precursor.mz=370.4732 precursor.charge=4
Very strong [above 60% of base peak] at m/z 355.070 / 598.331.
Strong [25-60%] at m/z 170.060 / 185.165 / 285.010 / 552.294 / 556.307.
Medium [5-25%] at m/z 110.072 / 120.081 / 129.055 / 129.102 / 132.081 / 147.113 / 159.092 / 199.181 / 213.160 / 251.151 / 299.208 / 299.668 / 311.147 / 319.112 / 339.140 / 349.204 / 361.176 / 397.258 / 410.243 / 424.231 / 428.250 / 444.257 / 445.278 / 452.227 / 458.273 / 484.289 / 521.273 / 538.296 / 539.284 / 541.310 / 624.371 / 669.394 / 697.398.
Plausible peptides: {"KGLEQLLVGGSHLK": "almost certain, 99%"}
Mods: none
Formula: C66H115N19O19
Explained intensity: 53%
Protein: Collagen alpha-1(VI) chain (COL6A1, P12109)
Protein positions: 135-148
Organism: Homo sapiens
Measured neutral mass: 1477.864 Da
Stretches of unproven order: K1-L3, H12-L13
Matched peaks:
| m/z | ion |
|---|---|
| 147.113 | y(1) |
| 397.258 | y(3) |
| 484.289 | y(4) |
| 541.310 | y(5) |
| 598.331 | y(6) |
| 299.668 | y(6)^2+ |
| 697.398 | y(7) |
| 349.204 | y(7)^2+ |
| 299.208 | b(3) |
| 428.250 | b(4) |
| 556.307 | b(5) |
| 669.394 | b(6) |
| 129.102 | y(1)-18 |
| 410.243 | b(4)-18 |
| 538.296 | b(5)-18 |
| 539.284 | b(5)-17 |
| 185.165 | internal-LV-28 |
| 213.160 | internal-LV |
| 251.151 | internal-HL |
| 339.140 | internal-GGSH |
| 110.072 | imm. H |

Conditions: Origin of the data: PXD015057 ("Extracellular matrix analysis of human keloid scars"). Species sampled: Homo sapiens. Sample conditions: material: dermis (de-epithelialized skin); extract: 0.5 M sodium chloride (loosely bound ECM fraction). Proteins were cut into peptides with trypsin. The measurements were made on Q Exactive.